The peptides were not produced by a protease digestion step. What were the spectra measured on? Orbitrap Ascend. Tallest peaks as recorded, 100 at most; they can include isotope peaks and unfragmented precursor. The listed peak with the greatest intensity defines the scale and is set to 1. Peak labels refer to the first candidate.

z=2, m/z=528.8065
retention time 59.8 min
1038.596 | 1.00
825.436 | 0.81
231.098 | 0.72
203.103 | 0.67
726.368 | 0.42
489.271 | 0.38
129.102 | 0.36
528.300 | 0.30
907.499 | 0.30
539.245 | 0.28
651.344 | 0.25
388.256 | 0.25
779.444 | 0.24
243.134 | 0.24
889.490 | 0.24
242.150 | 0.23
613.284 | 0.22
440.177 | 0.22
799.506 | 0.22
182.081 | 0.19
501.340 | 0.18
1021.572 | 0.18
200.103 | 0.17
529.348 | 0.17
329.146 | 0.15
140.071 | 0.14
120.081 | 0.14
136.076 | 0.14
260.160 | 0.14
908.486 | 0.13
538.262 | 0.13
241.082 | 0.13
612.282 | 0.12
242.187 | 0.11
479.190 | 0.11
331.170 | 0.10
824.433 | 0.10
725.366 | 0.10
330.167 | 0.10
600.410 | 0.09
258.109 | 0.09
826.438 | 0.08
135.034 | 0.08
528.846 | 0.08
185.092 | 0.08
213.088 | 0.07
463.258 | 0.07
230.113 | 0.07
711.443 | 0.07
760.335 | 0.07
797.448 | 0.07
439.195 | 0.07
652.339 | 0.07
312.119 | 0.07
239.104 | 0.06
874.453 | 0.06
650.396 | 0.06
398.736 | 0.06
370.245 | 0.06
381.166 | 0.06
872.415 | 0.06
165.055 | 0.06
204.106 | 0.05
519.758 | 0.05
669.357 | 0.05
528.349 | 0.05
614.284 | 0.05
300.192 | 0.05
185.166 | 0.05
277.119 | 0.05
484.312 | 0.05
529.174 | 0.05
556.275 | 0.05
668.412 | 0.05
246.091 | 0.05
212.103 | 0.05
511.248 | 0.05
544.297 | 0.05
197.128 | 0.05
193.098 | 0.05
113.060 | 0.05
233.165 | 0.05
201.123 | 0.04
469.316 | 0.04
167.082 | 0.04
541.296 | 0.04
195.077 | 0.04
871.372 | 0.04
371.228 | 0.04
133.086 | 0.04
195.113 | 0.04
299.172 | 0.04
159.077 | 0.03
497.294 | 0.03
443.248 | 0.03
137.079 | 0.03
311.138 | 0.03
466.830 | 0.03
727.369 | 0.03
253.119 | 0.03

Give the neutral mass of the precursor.
1055.598 Da, found by subtracting 1.00728 from the m/z and multiplying the difference by 2.

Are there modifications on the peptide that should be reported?
The answer is no.

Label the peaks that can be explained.
y2 at 260.16, y3 at 388.26, y4 at 501.34, y5 at 600.41, y7 at 799.51, b2 at 258.11, b3 at 329.15, b5 at 556.28, b6 at 669.36, b7 at 797.45, b8^2+ at 463.26, y2-18 at 242.15, y2-17 at 243.13, y3-18 at 370.25, y3-17 at 371.23, y4-17 at 484.31, y6-17 at 711.44, b2-17 at 241.08, b3-18 at 311.14, b3-17 at 312.12, b4-18 at 439.20, b4-17 at 440.18, b5-18 at 538.26, b5-17 at 539.25, b6-18 at 651.34, b7-18 at 779.44, b8-18 at 907.50, b8-17 at 908.49, a2 at 230.11, AQV internal at 299.17, QVLK internal at 469.32

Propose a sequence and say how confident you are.
QEAQVLKQL
Posterior probability: 0.99
Further peaks fit a co-eluting peptide: TEVLKNMGY, charge 2, m/z 527.77; its peaks: y1 at 182.08, b2 at 231.10, y2 at 239.10, b3 at 330.17, b4 at 443.25, y5 at 612.28, y6 at 725.37, y7 at 824.43